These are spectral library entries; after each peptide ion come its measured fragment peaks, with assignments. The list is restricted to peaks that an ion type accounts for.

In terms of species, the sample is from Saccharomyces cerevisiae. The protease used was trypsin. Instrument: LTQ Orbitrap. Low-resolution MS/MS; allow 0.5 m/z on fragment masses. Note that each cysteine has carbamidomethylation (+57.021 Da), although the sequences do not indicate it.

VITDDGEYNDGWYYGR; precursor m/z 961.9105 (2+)
#1 395.34;393 y3
#2 558.28;999 y4
#3 559.31;155 y4 M+1
#4 730.41;200 b7
#5 744.52;164 y5
#6 801.36;477 y6
#7 802.39;169 y6 M+1
#8 846.70;126 y14-H2O^2+
#9 855.73;470 y14^2+
#10 916.27;388 y7
#11 917.24;156 y7 M+1
#12 952.79;444 precursor-H2O^2+
#13 1030.49;386 y8
#14 1031.57;124 y8 M+1
#15 1122.37;231 b10
#16 1193.45;534 y9
#17 1194.49;268 y9 M+1
#18 1347.52;226 b12-H2O
#19 1365.39;404 b12
#20 1366.49;166 b12 M+1
#21 1379.45;336 y11
#22 1494.42;118 y12
#23 1510.50;145 b13-H2O
#24 1511.51;194 b13-NH3
#25 1528.41;287 b13
#26 1609.45;130 y13
#27 1691.59;228 b14
#28 1692.57;175 b14 M+1
Est. probability: 99%

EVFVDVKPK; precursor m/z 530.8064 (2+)
#1 201.18;26 a2
#2 229.22;25 b2
#3 244.21;25 y2
#4 372.28;31 y3
#5 416.96;97 y7^2+
#6 471.39;106 y4
#7 472.49;16 y4 M+1
#8 522.08;999 precursor-H2O^2+
#9 572.27;35 b5-H2O
#10 586.34;118 y5
#11 587.45;27 y5 M+1
#12 671.32;44 b6-H2O
#13 685.51;52 y6
#14 686.52;11 y6 M+1
#15 832.54;113 y7
#16 833.52;33 y7 M+1
Est. probability: 99%

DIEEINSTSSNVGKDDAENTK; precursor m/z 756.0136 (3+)
#1 487.23;65 b4
#2 600.32;85 b5
#3 683.28;999 y13^2+
#4 776.96;78 y15^2+
#5 825.09;154 y16-H2O^2+
#6 833.90;418 y16^2+
#7 890.55;241 y17^2+
#8 954.87;195 y18^2+
#9 1019.60;820 y19^2+
Est. probability: 99%

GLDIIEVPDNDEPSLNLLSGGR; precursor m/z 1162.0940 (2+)
#1 376.20;14 y4
#2 641.27;28 b6
#3 712.46;26 a7
#4 716.47;38 y7
#5 722.26;41 b7-H2O
#6 740.33;182 b7
#7 741.33;23 b7 M+1
#8 792.49;22 y15^2+
#9 963.16;29 y18^2+
#10 1013.59;142 y10
#11 1014.67;29 y10 M+1
#12 1019.48;21 y19^2+
#13 1142.62;61 y11
#14 1310.47;47 b12
#15 1311.44;23 b12 M+1
#16 1371.74;36 y13
#17 1565.60;20 y15-H2O
#18 1566.73;31 y15-NH3
#19 1567.77;15 y15-NH3 M+1
#20 1583.72;999 y15
#21 1584.65;374 y15 M+1
#22 1607.68;17 b15
#23 1608.51;15 b15 M+1
#24 1682.75;104 y16
#25 1683.83;49 y16 M+1
#26 1811.81;50 y17
#27 1812.76;29 y17 M+1
Est. probability: 99%